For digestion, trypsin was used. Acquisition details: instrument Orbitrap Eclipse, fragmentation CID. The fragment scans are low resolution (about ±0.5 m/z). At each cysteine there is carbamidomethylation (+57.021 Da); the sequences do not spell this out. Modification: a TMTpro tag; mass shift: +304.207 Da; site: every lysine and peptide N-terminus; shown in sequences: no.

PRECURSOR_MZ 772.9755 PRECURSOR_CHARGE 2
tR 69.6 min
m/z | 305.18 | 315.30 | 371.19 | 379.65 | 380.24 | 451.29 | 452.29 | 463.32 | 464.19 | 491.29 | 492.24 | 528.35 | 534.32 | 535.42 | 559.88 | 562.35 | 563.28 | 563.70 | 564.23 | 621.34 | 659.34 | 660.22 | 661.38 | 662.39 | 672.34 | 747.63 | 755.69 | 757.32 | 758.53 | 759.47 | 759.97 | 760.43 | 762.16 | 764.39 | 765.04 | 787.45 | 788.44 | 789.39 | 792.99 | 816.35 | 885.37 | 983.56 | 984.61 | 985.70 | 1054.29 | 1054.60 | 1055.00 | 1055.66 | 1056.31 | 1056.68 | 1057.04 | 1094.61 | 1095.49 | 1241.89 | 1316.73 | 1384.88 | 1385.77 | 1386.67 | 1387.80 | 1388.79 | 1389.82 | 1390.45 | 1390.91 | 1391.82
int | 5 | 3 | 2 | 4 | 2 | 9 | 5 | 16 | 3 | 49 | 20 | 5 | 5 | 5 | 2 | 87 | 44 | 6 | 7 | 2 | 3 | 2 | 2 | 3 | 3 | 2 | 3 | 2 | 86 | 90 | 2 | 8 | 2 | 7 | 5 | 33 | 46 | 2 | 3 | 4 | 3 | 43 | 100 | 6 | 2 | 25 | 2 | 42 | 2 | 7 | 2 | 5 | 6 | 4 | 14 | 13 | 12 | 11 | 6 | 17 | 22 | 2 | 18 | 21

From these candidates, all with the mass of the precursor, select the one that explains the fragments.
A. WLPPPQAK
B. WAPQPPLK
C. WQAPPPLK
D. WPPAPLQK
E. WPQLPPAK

B fits best.

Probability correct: 99%
Fragment ions: 379.65: y4(2+), 451.29: y1, 463.32: a1, 491.29: b1, 492.24: b1 iso1, 534.32: a2, 562.35: b2, 659.34: b3, 758.53: y4, 759.47: a4, 787.45: b4, 983.56: y6, 1054.60: y7, 1094.61: b7